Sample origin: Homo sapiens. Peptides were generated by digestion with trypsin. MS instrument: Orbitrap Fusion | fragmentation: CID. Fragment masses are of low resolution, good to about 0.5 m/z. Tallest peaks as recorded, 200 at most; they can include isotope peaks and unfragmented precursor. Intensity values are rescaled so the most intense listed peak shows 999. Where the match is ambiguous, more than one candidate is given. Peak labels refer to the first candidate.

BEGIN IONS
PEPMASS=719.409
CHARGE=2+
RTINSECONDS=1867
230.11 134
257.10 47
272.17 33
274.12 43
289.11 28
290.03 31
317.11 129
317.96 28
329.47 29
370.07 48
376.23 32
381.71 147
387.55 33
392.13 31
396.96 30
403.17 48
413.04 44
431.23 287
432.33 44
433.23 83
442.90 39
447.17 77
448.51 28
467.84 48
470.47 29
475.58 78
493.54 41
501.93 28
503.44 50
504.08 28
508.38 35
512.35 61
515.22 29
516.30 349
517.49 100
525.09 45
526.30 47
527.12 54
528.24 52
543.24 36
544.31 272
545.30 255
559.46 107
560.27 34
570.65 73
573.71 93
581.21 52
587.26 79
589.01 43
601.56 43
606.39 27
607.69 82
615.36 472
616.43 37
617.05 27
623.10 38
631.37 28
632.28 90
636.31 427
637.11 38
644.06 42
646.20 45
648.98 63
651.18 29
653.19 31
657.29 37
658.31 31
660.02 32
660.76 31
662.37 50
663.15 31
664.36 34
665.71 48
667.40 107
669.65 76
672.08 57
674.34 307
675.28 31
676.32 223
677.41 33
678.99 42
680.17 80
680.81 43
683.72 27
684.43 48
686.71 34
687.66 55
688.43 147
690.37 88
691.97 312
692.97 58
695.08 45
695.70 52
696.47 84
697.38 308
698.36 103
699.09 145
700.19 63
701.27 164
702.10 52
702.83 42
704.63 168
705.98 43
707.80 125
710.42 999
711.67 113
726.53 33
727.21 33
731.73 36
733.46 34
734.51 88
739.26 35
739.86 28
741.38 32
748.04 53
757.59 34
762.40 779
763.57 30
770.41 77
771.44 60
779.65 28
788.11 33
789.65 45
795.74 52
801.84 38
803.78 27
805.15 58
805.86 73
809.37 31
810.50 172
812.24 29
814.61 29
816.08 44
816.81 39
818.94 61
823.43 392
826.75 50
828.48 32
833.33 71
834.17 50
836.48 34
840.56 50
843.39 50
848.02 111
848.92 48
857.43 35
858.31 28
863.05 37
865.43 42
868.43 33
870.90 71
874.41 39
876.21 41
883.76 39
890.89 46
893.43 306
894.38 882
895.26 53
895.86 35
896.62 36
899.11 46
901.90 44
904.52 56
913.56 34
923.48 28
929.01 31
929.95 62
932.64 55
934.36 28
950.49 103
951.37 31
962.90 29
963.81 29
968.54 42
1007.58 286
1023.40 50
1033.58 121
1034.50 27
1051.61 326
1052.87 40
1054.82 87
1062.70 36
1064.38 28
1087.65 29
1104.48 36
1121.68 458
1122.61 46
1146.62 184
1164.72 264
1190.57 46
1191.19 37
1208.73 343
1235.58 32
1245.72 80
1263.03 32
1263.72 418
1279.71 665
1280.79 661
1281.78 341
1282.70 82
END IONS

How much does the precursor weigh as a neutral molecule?
Neutral mass: 1436.803 Da; formula: (m/z − 1.00728) × 2.

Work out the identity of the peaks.
y2+ +VR (274.12); y5+ +GTL (545.30); y6+ +M (676.32); y7+ +F (823.43); y8+ +A (894.38); y9+ +I (1007.58); y10+ +N (1121.68); b1+ +(+229.16)-S (317.11); b2+ +N (431.23); b3+ +I (544.31); b4+ +A (615.36); b5+ +F (762.40); b6+ +M (893.43); b7+ +G (950.49); b8+ +T (1051.61); b9+ +L (1164.72); b10+ +V (1263.72); b3-H2O+ (526.30); b8-H2O+ (1033.58); b9-H2O+ (1146.62); a3+ (516.30); p-H2O++ (710.42); b2+ M+1 (432.33); b4+ M+1 (616.43); y6+ M+1 (677.41); b5+ M+1 (763.57); y8+ M+1 (895.26); b7+ M+1 (951.37); y10+ M+1 (1122.61)

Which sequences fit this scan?
  (+229.16)-SNIAFMGTLVR | 99%

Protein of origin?
Calcium-transporting ATPase type 2C member 1 (ATP2C1, P98194), residues 214 to 224.

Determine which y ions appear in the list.
y2, y5, y6, y7, y8, y9 and y10.

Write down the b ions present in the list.
b1, b2, b3, b4, b5, b6, b7, b8, b9 and b10.